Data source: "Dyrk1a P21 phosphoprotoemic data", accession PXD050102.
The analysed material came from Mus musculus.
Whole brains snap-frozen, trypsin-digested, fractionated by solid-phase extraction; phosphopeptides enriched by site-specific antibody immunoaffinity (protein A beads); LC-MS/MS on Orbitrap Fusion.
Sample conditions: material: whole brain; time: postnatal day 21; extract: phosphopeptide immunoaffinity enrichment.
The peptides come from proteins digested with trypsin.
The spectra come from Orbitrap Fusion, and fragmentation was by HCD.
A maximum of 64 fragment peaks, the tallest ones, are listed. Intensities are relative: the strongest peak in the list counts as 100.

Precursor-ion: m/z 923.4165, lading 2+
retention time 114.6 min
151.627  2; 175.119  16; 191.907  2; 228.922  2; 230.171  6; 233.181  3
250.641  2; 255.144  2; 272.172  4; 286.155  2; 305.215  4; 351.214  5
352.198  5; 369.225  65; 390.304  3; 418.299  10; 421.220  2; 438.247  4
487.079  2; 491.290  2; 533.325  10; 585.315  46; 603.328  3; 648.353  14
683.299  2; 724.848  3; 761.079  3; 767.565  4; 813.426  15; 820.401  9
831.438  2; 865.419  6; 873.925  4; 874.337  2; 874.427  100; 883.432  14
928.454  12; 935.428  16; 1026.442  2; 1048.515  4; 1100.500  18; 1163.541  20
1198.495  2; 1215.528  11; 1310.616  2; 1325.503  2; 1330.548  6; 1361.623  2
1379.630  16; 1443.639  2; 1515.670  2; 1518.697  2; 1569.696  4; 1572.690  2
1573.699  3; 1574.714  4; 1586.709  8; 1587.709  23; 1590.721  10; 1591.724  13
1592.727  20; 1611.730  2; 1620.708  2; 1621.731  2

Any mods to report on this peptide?
Yes, it bears a TMTpro tag on the N-terminus and phosphorylation on S10.

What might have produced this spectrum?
{"(+304.21)-LDDGDDLDFS(+79.97)PPR": "firm"}

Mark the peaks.
874.427: precursor-98^2 | 369.225: y3 | 585.315: y5-98 | 1163.541: b8 | 1100.500: y10-98 | 935.428: b6 | 175.119: y1 | 1379.630: b10-98 | 813.426: y7-98 | 648.353: b3 | 928.454: y8-98 | 1215.528: y11-98 | 533.325: b2 | 418.299: b1 | 820.401: b5 | 1330.548: y12-98 | 351.214: y3-18 | 352.198: y3-17 | 305.215: intact tag | 438.247: y4-98 | 1048.515: b7 | 272.172: y2 | 390.304: a1 | 255.144: y2-17 | 1310.616: b9 | 683.299: y5

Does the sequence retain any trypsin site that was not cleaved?
No missed cleavages.

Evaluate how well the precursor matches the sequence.
Expected m/z 923.4150; deviation +1.6 ppm.

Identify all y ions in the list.
y1, y2, y3 and y5.

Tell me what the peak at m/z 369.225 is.
m/z 369.225 is due to y3, that is, the last 3 residues (PPR), charge 1+.